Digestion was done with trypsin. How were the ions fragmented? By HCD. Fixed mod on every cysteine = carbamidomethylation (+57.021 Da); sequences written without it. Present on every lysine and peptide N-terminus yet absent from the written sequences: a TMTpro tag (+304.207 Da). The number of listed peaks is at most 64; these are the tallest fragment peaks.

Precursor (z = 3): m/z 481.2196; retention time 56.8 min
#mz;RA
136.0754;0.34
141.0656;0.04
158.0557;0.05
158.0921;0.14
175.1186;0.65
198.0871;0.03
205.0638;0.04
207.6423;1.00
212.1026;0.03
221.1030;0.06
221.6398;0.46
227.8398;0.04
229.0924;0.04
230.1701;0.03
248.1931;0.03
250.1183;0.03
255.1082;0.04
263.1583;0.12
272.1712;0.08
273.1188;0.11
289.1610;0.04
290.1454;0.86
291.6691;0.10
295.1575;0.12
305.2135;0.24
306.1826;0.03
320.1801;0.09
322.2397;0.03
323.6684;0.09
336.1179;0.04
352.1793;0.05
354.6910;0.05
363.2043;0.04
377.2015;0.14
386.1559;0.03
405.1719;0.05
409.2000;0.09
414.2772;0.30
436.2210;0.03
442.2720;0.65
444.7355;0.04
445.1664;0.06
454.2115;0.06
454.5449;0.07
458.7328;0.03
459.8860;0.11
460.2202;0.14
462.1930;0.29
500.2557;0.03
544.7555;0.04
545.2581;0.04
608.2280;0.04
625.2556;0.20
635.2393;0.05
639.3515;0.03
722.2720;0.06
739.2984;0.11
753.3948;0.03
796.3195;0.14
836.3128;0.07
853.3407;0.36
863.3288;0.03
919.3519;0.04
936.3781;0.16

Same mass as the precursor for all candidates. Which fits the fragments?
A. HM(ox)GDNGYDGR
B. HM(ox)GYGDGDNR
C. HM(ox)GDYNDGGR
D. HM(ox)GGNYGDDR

D - HM(ox)GGNYGDDR.

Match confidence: 0.99
Interpreted peaks: y1 (175.1186), y2 (290.1454), y3 (405.1719), y4 (462.1930), y5 (625.2556), y6 (739.2984), y7 (796.3195), y8 (853.3407), b1 (442.2720), b1 2+ (221.6398), b2 2+ (295.1575), b3 2+ (323.6684), b4 2+ (352.1793), b5 2+ (409.2000), y1-NH3 (158.0921), y2-NH3 (273.1188), y4-NH3 (445.1664), y5-NH3 (608.2280), y6-NH3 (722.2720), y8-NH3 (836.3128), y9-CH4SO (936.3781), b4-CH4SO (639.3515), b5-CH4SO (753.3948), a1 (414.2772), precursor-CH4SO 3+ (459.8860), M(ox)G internal (205.0638), GGN internal (229.0924), YGD internal (336.1179), Y immonium (136.0754), cleaved tag (305.2135), precursor-CH4SO 3+ 13C (460.2202)